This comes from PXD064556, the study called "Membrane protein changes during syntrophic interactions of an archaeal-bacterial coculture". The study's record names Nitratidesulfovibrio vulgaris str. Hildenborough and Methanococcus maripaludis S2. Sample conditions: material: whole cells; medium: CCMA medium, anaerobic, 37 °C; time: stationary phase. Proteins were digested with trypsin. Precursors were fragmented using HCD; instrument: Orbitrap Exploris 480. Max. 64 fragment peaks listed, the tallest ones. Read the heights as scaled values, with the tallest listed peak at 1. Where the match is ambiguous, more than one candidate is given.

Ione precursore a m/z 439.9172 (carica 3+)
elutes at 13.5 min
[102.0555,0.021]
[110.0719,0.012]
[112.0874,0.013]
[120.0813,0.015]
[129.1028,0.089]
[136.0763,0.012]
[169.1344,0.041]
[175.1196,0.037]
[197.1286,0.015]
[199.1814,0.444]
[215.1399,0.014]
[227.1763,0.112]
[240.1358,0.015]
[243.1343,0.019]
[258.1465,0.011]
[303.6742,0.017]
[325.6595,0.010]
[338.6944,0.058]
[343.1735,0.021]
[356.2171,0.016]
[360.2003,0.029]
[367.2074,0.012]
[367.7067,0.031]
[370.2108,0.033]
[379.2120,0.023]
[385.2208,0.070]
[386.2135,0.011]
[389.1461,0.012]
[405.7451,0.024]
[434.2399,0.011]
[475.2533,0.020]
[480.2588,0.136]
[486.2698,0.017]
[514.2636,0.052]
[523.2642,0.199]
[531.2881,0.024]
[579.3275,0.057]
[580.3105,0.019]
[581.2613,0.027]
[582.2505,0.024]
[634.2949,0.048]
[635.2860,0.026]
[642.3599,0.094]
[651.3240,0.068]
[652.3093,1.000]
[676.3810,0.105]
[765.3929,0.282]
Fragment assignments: 175.1196 = y1 +R; 379.2120 = y3 +FG; 480.2588 = y4 +T; 579.3275 = y5 +V; 676.3810 = y6 +P; 338.6944 = y6²⁺; 385.2208 = b3 +RLD; 514.2636 = b4 +E; 642.3599 = b5 +K; 370.2108 = b6²⁺ +P; 367.2074 = b3-H2O; 486.2698 = a4; 434.2399 = precursor-NH3³⁺; 102.0555 = immonium E; 112.0874 = immonium R-NH3; 120.0813 = immonium F
Leading candidate: RLDEKPVTFGR
Posterior probability: 99%
Modified residues: none
Calculated monoisotopic mass: 1316.7201 Da
Error: +7.3 ppm
Explained intensity: 22%
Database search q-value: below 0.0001
Protein's organism: Nitratidesulfovibrio vulgaris
Stretches of unproven order: R1-D3, F9-G10
Probably mixed in: IIEYNAR [z=2] - 227.1763 = b2; 356.2171 = b3; 360.2003 = y3; 523.2642 = y4; 652.3093 = y5; 765.3929 = y6